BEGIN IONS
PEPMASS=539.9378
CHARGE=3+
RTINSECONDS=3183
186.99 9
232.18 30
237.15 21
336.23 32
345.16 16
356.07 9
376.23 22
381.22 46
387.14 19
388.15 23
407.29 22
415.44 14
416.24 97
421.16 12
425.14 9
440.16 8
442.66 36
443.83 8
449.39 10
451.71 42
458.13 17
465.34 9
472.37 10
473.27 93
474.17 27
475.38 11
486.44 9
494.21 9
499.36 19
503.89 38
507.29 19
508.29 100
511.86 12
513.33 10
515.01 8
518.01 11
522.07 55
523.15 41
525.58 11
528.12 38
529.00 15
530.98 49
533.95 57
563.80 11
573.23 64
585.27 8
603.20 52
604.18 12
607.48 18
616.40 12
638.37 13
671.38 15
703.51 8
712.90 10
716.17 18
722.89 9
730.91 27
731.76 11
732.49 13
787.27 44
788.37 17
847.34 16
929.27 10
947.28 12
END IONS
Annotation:
| m/z | ion |
|---|---|
| 376.23 | y1+ |
| 473.27 | y2+ |
| 237.15 | y2++ |
| 671.38 | y4+ |
| 336.23 | y4++ |
| 416.24 | y5++ |
| 451.71 | y6++ |
| 508.29 | y7++ |
| 616.40 | y9++ |
| 186.99 | b2+ |
| 387.14 | b4+ |
| 603.20 | b6+ |
| 787.27 | b8+ |
| 947.28 | b9+ |
| 465.34 | b9-H2O++ |
| 573.23 | b11++ or y8++ |
| 533.95 | p-H2O+++ |
| 604.18 | b6+ 13C |
| 788.37 | b8+ 13C |
Sequence: ADEASELAC[Carbamidomethyl]PTPK[TMT6plex]
Assignment confidence: confident, 99%
Other possibilities: none found
Elemental formula: C65[13C]4H113N16[15N]O25S; Monoisotopic mass: 1616.7919 Da; Intensity explained: 47%; Bond coverage: 8 of 12; Taxon: Homo sapiens; Order not shown by the fragments: A1-D2, E3-A4, S5-E6, P10-T11

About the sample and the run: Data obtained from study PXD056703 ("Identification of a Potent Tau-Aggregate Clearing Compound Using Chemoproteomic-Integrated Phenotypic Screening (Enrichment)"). The origin of the sample is Homo sapiens. Live SH-SY5Y cells treated with probe (5 µM) ± competitor (25 µM) 30 min; lysis, CuAAC click to biotin-azide, MeOH/CHCl3 precipitation, reduction/alkylation, streptavidin enrichment, on-bead trypsin digestion, TMT labelling, fractionation; Orbitrap Fusion Lumos. Experimental condition: strain: SH-SY5Y; material: cell lysate; extract: streptavidin enrichment of probe-labelled proteins. The digesting enzyme was trypsin. Acquisition details: instrument Orbitrap Fusion Lumos, fragmentation CID. Expect fragment mass errors of up to 0.5 m/z.